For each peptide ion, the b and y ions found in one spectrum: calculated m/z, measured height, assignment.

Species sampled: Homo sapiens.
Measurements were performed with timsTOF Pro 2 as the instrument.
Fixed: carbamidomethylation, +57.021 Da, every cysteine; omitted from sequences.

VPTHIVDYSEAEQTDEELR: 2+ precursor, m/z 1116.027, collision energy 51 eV
546.288 70 y_4
548.319 100 b_5
647.388 64 b_6
762.363 60 y_6
925.478 32 b_8
1090.501 30 y_9
1469.691 51 b_13
1685.765 40 b_15

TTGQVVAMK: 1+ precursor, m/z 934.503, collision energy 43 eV
388.183 75 b_4
448.259 85 y_4
487.251 96 b_5
547.327 63 y_5
586.320 100 b_6
675.386 58 y_6

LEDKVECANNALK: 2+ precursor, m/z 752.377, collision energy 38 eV
243.134 96 b_2
445.277 69 y_4
559.320 46 y_5
585.324 67 b_5
630.357 100 y_6
790.388 52 y_7
874.398 47 b_7
919.430 42 y_8
945.435 54 b_8
1018.499 52 y_9
1059.478 47 b_9
1261.620 62 y_11

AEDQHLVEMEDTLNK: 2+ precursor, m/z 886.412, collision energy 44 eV
261.156 65 y_2
444.173 63 b_4
475.287 34 y_4
581.231 86 b_5
590.314 27 y_5
694.315 100 b_6
719.357 27 y_6
793.384 52 b_7
850.398 38 y_7
922.427 47 b_8
979.440 36 y_8
1053.467 28 b_9
1078.509 22 y_9
1182.510 30 b_10
1191.593 35 y_10
1297.536 21 b_11
1328.651 19 y_11
1398.584 20 b_12

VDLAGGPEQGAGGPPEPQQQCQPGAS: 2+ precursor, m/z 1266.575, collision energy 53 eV
331.161 100 y_4
399.224 55 b_4
456.245 76 b_5
459.220 75 y_5
513.267 43 b_6
619.250 59 y_6
739.362 20 b_8
867.421 74 b_9
924.442 13 b_10
995.479 31 b_11
1052.501 99 b_12
1100.479 35 y_10
1109.522 58 b_13
1432.670 62 b_16
1480.649 23 y_14

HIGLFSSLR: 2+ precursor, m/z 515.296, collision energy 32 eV
251.150 38 b_2
609.336 26 y_5
722.420 18 y_6
779.441 100 y_7
892.525 44 y_8

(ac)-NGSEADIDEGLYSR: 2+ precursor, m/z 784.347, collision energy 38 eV
262.151 25 y_2
425.214 37 y_3
430.157 27 b_4
501.194 21 b_5
595.320 46 y_5
616.221 25 b_6
724.362 36 y_6
729.305 42 b_7
839.389 100 y_7
844.332 23 b_8
952.473 20 y_8
973.375 16 b_9
1030.396 15 b_10
1067.500 55 y_9
1138.537 29 y_10
1354.612 10 y_12

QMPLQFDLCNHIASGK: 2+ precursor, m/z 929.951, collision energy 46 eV
291.166 96 y_3
357.159 76 b_3
470.243 67 b_4
475.287 57 y_5
612.346 93 y_6
886.420 100 y_8
999.504 24 y_9
1261.599 16 y_11
1389.658 31 y_12
1497.698 30 b_12